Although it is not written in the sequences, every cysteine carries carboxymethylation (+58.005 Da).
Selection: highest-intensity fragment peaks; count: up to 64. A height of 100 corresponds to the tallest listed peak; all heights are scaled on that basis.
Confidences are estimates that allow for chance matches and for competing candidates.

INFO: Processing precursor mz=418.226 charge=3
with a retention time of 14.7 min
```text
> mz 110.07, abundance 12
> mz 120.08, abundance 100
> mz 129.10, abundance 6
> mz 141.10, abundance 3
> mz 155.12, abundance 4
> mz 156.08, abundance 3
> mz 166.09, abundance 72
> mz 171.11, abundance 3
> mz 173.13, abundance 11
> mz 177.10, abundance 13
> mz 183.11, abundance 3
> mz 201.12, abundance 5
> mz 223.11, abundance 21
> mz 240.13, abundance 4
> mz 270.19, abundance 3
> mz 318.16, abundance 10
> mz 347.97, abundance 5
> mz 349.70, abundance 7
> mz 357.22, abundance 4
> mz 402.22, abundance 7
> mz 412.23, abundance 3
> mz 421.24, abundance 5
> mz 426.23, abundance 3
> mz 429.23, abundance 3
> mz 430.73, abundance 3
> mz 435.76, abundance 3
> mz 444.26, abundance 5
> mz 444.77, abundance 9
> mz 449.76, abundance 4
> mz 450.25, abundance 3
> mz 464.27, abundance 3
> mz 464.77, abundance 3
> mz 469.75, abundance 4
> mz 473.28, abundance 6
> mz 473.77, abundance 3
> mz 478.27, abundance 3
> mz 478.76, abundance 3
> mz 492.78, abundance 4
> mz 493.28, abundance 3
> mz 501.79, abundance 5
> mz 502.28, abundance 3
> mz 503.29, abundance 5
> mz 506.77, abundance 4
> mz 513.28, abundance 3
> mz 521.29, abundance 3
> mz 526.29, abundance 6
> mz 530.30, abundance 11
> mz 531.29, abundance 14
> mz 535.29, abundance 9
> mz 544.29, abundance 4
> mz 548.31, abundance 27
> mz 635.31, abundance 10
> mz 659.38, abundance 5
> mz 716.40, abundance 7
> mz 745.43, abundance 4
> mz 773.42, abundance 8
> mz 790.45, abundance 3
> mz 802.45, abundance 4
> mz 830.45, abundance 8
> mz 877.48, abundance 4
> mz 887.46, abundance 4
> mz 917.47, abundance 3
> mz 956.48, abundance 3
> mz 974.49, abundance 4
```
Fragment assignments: 166.09: y1 +F; 223.11: y2 +G; 270.19: b2 +RI; 357.22: b3 +S; 444.26: b4 +S; 531.29: b5 +S; 659.38: b6 +K; 716.40: b7 +G; 402.22: b8++ +S; 544.29: b12++; 513.28: b5-H2O; 349.70: b7-H2O++; 449.76: b9-H2O++; 450.25: b9-NH3++; 478.27: b10-H2O++; 478.76: b10-NH3++; 506.77: b11-H2O++; 535.29: b12-H2O++; 503.29: a5; 412.23: prec-H2O+++; 171.11: internal LG; 173.13: internal IS-CO; 183.11: internal IS-H2O; 201.12: internal IS; 120.08: immonium F
Putative peptide: RISSSKGSLGGGF (high)
Elemental formula: C53H89N17O18
Share of listed intensity explained: 58%
Bond coverage: 9 of 12
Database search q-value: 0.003
From protein: Keratin, type I cytoskeletal 10 (KRT10, P13645)
Protein's organism: Homo sapiens
Residues the ladder does not order: R1-I2, L9-G11

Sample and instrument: Sample from Homo sapiens. Recorded for this sample: material: sperm; extract: acid-extracted protamines, gel bands of protamine 1 and 2. Protein digestion was performed with chymotrypsin. Acquisition was done on Orbitrap Fusion Lumos.